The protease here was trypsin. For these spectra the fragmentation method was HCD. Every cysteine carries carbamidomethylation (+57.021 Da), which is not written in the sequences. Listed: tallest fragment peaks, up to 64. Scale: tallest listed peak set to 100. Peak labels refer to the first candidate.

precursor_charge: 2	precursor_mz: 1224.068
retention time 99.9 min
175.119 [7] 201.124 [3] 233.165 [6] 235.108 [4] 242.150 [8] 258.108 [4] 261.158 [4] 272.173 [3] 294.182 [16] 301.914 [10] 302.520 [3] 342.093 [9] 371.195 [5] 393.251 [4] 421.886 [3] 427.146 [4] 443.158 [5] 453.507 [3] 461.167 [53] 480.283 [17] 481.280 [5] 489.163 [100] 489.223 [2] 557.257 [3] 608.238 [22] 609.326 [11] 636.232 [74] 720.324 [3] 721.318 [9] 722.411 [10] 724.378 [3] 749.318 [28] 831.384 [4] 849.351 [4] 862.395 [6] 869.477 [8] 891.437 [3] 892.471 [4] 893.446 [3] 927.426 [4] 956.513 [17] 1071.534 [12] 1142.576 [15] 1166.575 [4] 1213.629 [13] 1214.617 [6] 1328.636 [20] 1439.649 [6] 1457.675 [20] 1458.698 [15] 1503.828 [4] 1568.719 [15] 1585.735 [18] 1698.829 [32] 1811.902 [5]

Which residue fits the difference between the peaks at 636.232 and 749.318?
Gap: 113.086 | Match: leucine or isoleucine (L/I) | Residue mass: 113.084

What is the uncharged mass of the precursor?
2446.121 Da; that is (m/z − 1.00728) times 2.

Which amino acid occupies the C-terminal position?
The residue is lysine (K).

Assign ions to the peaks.
- y_2 +FK, 294.18
- y_3 +V, 393.25
- y_4 +S, 480.28
- y_5 +E, 609.33
- y_6 +L, 722.41
- y_7 +F, 869.48
- y_8 +S, 956.51
- y_9 +D, 1071.53
- y_10 +A, 1142.58
- y_11 +A, 1213.63
- y_12 +D, 1328.64
- y_13 +E, 1457.68
- y_14 +Q, 1585.74
- y_15 +L, 1698.83
- y_16 +I, 1811.90
- b_3 +(pyro)-QDD, 342.09
- b_4 +F, 489.16
- b_5 +F, 636.23
- b_6 +I, 749.32
- b_7 +L, 862.40
- y_14-17, 1568.72
- a_4, 461.17
- a_5, 608.24
- a_6, 721.32
- int FI-28, 233.17
- int SF, 235.11
- int LQ, 242.15
- int QE, 258.11
- int FI, 261.16
- int LQE, 371.20

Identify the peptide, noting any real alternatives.
(pyro)-QDDFFILQEDAADSFLESVFK, probability 0.99

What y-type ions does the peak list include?
y2, y3, y4, y5, y6, y7, y8, y9, y10, y11, y12, y13, y14, y15 and y16.

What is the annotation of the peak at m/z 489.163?
Peak at m/z 489.163, assigned b_4: the first 4 residues (QDDF), charge 1+.

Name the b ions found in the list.
b3, b4, b5, b6 and b7.